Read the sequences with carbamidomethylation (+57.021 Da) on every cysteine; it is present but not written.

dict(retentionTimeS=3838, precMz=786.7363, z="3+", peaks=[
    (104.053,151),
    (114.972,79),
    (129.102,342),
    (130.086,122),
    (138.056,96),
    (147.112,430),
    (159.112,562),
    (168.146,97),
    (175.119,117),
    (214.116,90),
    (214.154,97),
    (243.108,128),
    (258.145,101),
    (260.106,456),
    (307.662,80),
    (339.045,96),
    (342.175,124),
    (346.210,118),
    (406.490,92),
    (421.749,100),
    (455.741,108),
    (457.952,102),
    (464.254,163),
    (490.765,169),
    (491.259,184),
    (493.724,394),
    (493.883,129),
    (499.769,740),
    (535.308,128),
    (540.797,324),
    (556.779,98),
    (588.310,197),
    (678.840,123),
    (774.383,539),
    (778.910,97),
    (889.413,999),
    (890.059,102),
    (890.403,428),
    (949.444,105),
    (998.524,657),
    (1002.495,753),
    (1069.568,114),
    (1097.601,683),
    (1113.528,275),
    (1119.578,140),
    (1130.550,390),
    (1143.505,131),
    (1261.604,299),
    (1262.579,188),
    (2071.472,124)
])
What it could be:
1. SVTLRQNQAVMQLDWNQAQK [0.99]
Modifications: none | Elemental formula: C100H164N32O32S | Calculated monoisotopic mass: 2357.1910 Da | Mass error: -1.7 ppm | Intensity explained: 73% | Backbone bonds with an ion: 10 of 19 | Protein match: Adhesion G protein-coupled receptor E2 (ADGRE2, Q9UHX3) | Protein positions: 374-393 | Protein's organism: Homo sapiens | Order taken from the database: S1-Q8, N16-Q17, A18-Q19
Peak annotations:
* 104.053 = immonium M
* 129.102 = y1-H2O
* 130.086 = y1-NH3
* 147.112 = y1
* 159.112 = a2
* 243.108 = internal QN
* 258.145 = y2-NH3
* 260.106 = internal MQ
* 346.210 = y3
* 455.741 = b8-NH3²⁺
* 464.254 = b8²⁺
* 490.765 = b9-H2O²⁺
* 491.259 = b9-NH3²⁺
* 499.769 = b9²⁺
* 540.797 = b10-NH3²⁺
* 556.779 = y9-H2O²⁺
* 588.310 = y5
* 774.383 = y6
* 889.413 = y7
* 998.524 = b9
* 1002.495 = y8
* 1097.601 = b10
* 1113.528 = y9-NH3
* 1130.550 = y9
* 1261.604 = y10

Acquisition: This one is from Homo sapiens. Experimental condition: clinical group: acute myeloid leukemia; method: Q Exactive LC-MS/MS. The peptides come from proteins digested with trypsin. Ion dissociation was performed by HCD.